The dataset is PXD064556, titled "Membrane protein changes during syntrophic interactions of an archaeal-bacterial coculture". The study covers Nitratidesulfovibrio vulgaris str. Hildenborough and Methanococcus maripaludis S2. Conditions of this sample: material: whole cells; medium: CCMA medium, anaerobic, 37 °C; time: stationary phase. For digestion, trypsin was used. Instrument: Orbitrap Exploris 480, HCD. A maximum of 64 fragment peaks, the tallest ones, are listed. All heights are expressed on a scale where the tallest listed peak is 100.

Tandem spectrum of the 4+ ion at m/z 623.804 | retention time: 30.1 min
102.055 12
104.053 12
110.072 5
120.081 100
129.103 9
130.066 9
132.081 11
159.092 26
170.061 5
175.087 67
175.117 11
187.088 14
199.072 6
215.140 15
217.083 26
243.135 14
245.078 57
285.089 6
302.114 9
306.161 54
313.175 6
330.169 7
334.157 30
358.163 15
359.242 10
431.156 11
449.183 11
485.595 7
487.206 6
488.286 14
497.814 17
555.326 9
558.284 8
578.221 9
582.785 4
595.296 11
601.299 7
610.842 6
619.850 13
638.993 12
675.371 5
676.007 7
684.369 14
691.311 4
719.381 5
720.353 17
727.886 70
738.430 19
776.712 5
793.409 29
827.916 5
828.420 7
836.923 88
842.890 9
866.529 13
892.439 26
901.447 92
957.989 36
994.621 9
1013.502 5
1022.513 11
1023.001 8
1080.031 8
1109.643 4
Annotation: 175.117 -> y1 +R | 359.242 -> y3 +AI | 488.286 -> y4 +E | 313.175 -> y5 2+ +H | 738.430 -> y6 +I | 866.529 -> y7 +K | 994.621 -> y8 +K | 497.814 -> y8 2+ | 1109.643 -> y9 +D | 555.326 -> y9 2+ | 619.850 -> y10 2+ +E | 684.369 -> y11 2+ +E | 727.886 -> y12 2+ +S | 485.595 -> y12 3+ | 793.409 -> y13 2+ +M | 836.923 -> y14 2+ +S | 558.284 -> y14 3+ | 901.447 -> y15 2+ +E | 601.299 -> y15 3+ | 957.989 -> y16 2+ +I | 638.993 -> y16 3+ | 1022.513 -> y17 2+ +E | 1080.031 -> y18 2+ +D | 720.353 -> y18 3+ | 334.157 -> b2 +FW | 449.183 -> b3 +D | 578.221 -> b4 +E | 691.311 -> b5 +I | 610.842 -> y10-H2O 2+ | 675.371 -> y11-H2O 2+ | 719.381 -> y12-NH3 2+ | 827.916 -> y14-H2O 2+ | 892.439 -> y15-H2O 2+ | 1013.502 -> y17-H2O 2+ | 306.161 -> a2 | 199.072 -> internal ES-H2O | 215.140 -> internal EI-CO | 217.083 -> internal ES | 243.135 -> internal EI | 245.078 -> internal DE | 302.114 -> internal WD | 330.169 -> internal IES | 358.163 -> internal DEI | 431.156 -> internal WDE | 487.206 -> internal DEIE | 102.055 -> imm(E) | 104.053 -> imm(M) | 110.072 -> imm(H) | 120.081 -> imm(F) | 159.092 -> imm(W) | 828.420 -> y14-H2O 2+ isotope
Proposed peptide: FWDEIESMSEEDKKIHEAIR
Certainty: very high, 99%
PTMs: none
Molecular formula: C109H166N28O37S
Monoisotopic mass: 2491.1689 Da
Bonds covered: 17 of 19
Species: Methanococcus maripaludis
Measured neutral mass: 2491.187 Da
Stretches of unproven order: F1-W2, A18-I19